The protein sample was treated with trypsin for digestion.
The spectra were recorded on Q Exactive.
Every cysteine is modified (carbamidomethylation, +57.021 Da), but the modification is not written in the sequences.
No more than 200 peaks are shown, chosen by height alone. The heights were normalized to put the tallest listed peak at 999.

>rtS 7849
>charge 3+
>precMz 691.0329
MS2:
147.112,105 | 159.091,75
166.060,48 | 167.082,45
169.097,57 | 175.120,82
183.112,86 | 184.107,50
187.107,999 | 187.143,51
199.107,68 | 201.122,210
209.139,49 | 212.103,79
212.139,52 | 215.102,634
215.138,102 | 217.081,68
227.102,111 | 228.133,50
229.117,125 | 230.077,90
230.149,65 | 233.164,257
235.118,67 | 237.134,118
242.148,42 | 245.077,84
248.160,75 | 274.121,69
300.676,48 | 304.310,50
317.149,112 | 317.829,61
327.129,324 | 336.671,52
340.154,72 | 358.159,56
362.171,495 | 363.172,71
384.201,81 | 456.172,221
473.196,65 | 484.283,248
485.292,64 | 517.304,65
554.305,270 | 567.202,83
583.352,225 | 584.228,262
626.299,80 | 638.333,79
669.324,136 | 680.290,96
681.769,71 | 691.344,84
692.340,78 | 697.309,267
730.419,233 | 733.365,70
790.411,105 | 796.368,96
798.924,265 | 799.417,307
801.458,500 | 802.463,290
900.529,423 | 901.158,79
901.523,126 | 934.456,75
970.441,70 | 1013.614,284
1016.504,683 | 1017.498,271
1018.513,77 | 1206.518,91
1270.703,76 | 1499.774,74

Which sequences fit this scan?
1. DVFLPNDEQLVAFVHVTK | very strong, 99%

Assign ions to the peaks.
- y1, 147.112
- y2, 248.160
- y4, 484.283
- y5, 583.352
- y6, 730.419
- y7, 801.458
- y8, 900.529
- y9, 1013.614
- y11, 1270.703
- y13, 1499.774
- y14++, 798.924
- b2, 215.102
- b3, 362.171
- y2-H2O, 230.149
- y14-NH3++, 790.411
- b5-H2O, 554.305
- b6-NH3, 669.324
- a2, 187.107
- internal VT-H2O, 183.112
- internal PN-CO, 184.107
- internal VT, 201.122
- internal VH-CO, 209.139
- internal PN, 212.103
- internal DE-CO, 217.081
- internal ND, 230.077
- internal VH, 237.134
- internal QL, 242.148
- internal DE, 245.077
- internal PND, 327.129
- internal FVH, 384.201
- internal PNDE, 456.172
- internal PNDEQ, 584.228
- internal PNDEQL, 697.309
- b3 isotope, 363.172
- y7 isotope, 802.463

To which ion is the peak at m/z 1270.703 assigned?
Identity of m/z 1270.703: y11 - the last 11 residues (EQLVAFVHVTK), charge 1+.

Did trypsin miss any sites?
No missed cleavages.

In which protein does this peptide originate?
EXOC1 (MEDL_20366, A0A8S3RHU5), residues 43 to 60.

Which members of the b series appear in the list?
b2 and b3.